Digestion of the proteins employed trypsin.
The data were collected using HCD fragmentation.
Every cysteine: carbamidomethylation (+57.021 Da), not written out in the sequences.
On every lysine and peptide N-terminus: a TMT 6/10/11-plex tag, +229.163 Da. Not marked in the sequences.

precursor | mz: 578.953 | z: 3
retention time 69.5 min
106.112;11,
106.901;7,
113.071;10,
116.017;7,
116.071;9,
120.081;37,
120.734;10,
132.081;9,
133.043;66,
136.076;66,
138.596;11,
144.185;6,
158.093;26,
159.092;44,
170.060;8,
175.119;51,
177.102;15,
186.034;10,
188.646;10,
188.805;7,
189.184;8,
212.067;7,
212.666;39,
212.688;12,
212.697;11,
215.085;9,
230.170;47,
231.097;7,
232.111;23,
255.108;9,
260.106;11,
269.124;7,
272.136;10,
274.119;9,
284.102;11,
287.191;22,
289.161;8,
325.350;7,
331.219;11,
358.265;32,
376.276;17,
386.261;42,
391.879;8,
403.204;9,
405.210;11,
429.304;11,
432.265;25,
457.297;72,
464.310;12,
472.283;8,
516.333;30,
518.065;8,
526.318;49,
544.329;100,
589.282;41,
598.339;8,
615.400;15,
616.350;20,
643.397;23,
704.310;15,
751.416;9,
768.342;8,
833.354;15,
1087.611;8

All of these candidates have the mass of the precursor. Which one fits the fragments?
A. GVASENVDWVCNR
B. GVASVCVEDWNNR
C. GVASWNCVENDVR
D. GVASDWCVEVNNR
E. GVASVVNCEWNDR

The answer is B, GVASVCVEDWNNR.

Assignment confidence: confident
Peak assignments: 175.12 [y1] | 289.16 [y2] | 403.20 [y3] | 589.28 [y4] | 704.31 [y5] | 833.35 [y6] | 287.19 [b1] | 386.26 [b2] | 457.30 [b3] | 544.33 [b4] | 643.40 [b5] | 158.09 [y1-NH3] | 272.14 [y2-NH3] | 526.32 [b4-H2O] | 358.27 [a2] | 429.30 [a3] | 516.33 [a4] | 615.40 [a5] | 232.11 [internal VC-CO] | 260.11 [internal VC] | 133.04 [C(cam) immonium] | 159.09 [W immonium] | 230.17 [whole tag]